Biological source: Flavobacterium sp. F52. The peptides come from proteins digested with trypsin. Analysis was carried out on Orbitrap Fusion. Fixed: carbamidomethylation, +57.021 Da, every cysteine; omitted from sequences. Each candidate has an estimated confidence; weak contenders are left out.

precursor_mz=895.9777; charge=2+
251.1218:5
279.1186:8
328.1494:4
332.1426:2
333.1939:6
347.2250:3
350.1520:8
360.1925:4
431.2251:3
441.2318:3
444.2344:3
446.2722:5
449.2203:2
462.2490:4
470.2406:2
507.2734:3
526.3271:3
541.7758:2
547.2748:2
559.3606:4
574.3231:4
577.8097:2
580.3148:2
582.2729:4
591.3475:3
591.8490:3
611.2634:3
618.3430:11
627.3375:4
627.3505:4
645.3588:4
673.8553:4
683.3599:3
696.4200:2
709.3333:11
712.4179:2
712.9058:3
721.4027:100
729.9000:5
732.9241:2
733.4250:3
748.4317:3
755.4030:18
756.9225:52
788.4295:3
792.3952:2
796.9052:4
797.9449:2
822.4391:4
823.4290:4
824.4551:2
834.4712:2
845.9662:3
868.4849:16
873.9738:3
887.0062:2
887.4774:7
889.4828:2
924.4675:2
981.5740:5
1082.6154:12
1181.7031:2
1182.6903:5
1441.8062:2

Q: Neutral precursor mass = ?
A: M = (m/z − 1.00728) × 2 = 1789.941 Da.

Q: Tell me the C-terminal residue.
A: Lysine, symbol K.

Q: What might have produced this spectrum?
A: FMAPYVTLIHGVDSLK
Certainty: 99%

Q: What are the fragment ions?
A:
- 347.2250: y3
- 462.2490: y4
- 618.3430: y6
- 755.4030: y7
- 868.4849: y8
- 981.5740: y9
- 1082.6154: y10
- 1181.7031: y11
- 591.3475: y11(2+)
- 1441.8062: y13
- 721.4027: y13(2+)
- 756.9225: y14(2+)
- 822.4391: y15(2+)
- 279.1186: b2
- 350.1520: b3
- 709.3333: b6
- 332.1426: b3-18
- 251.1218: a2
- 887.4774: parent-17(2+)
- 360.1925: int(PYV)
- 431.2251: int(APYV)
- 574.3231: int(PYVTL)
- 591.8490: y11(2+)+i
Further peaks fit a co-eluting peptide: TPELLENNAIHLLWK (2+), giving b3 328.1494, b4 441.2318, y3 446.2722, y4 559.3606, b6 683.3599, y5 696.4200